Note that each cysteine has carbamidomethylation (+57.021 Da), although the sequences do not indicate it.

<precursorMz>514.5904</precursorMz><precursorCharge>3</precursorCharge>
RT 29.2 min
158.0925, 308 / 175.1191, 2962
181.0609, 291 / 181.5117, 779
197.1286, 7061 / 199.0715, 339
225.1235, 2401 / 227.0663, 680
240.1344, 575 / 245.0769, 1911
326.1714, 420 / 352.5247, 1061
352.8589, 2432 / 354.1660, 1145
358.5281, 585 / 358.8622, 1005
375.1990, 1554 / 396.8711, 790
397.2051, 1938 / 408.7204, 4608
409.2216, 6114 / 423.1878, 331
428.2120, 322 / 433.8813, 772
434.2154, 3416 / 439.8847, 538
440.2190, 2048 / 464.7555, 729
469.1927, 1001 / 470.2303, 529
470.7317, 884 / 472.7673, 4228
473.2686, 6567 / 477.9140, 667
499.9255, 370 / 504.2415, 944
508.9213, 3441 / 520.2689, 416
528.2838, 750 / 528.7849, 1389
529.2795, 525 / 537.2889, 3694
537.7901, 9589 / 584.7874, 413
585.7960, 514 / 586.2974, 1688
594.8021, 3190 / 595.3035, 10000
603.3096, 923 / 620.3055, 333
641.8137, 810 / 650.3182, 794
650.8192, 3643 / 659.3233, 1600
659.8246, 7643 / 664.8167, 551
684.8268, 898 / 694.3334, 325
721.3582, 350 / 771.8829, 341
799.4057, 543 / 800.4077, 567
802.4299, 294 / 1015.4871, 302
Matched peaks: y1 = 175.1191 | y3 = 375.1990 | y4 = 504.2415 | y5 = 603.3096 | y7^2 = 408.7204 | y8^2 = 472.7673 | y9^2 = 537.2889 | y10^2 = 594.8021 | y10^3 = 396.8711 | y11^2 = 659.3233 | y11^3 = 439.8847 | b2 = 225.1235 | b3 = 354.1660 | b4 = 469.1927 | b8^2 = 470.2303 | y1-NH3 = 158.0925 | y7-NH3 = 799.4057 | y9-H2O^2 = 528.2838 | y10-H2O^2 = 585.7960 | y11-H2O^2 = 650.3182 | a2 = 197.1286 | a3 = 326.1714 | ED-H2O internal = 227.0663 | ED internal = 245.0769
Proposed sequence: [-17.0265]-QLEDEKGRVEAER [confident]
Mods: cyclisation to pyroglutamate on the N-terminus; Formula: C63H104N20O25; Calculated monoisotopic mass: 1540.7481 Da; Mass error: +0.8 ppm; Source protein: WW domain-containing protein (CHLRE_06g278234v5, A0A2K3DP80); Residues: 800-812; Taxon: Chlamydomonas reinhardtii; Precursor neutral mass: 1540.749 Da; Stretches of unproven order: Q1-L2, G7-R8, A11-E12

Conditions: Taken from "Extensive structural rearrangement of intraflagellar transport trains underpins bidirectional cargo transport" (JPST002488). Sample source (organism): Chlamydomonas reinhardtii. Sample conditions: strain: CC-4422 (dhc1b-3, mt+); genotype: dhc1b-3 temperature-sensitive dynein-2 heavy chain mutant; material: cilia; treatment: 34 °C for 10 hours, in situ DSSO cross-linking; medium: Tris-acetate-phosphate (TAP); extract: DSSO cross-linked peptides, size exclusion chromatography fraction; fraction: SEC B12. The protease here was trypsin. These spectra were measured on Orbitrap Eclipse.